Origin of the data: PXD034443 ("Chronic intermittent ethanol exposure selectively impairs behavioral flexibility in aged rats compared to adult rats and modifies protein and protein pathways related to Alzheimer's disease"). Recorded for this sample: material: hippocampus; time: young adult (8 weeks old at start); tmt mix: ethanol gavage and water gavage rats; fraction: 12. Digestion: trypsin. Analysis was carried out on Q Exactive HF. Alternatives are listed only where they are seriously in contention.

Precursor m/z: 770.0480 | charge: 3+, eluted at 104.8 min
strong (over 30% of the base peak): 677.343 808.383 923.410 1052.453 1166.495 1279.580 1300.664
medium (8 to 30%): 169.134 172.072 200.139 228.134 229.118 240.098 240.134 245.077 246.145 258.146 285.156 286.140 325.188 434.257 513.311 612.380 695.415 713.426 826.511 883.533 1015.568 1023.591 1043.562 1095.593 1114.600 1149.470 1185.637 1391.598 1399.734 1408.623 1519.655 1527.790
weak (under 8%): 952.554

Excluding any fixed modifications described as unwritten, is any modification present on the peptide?
Yes, the peptide has a TMTpro tag on the N-terminus.

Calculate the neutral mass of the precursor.
2307.122 Da. Working: subtract the proton mass 1.00728 from the m/z, then multiply by 3.

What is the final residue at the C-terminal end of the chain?
L/I (leucine or isoleucine).

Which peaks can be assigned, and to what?
246.145 is y2 | 434.257 is b1 | 677.343 is b3 | 808.383 is b4 | 923.410 is b5 | 1052.453 is b6 | 1166.495 is b7 | 1279.580 is b8 | 1408.623 is b9 | 228.134 is y2-H2O | 229.118 is y2-NH3 | 285.156 is y3-H2O | 286.140 is y3-NH3 | 1149.470 is b7-NH3 | 1391.598 is b9-NH3 | 1519.655 is b10-NH3 | 172.072 is GN internal | 240.134 is SGI-H2O internal | 245.077 is DE internal | 258.146 is SGI internal

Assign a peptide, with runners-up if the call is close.
[TMTpro]-ENEMDENLEQVSGIIGNL (99%)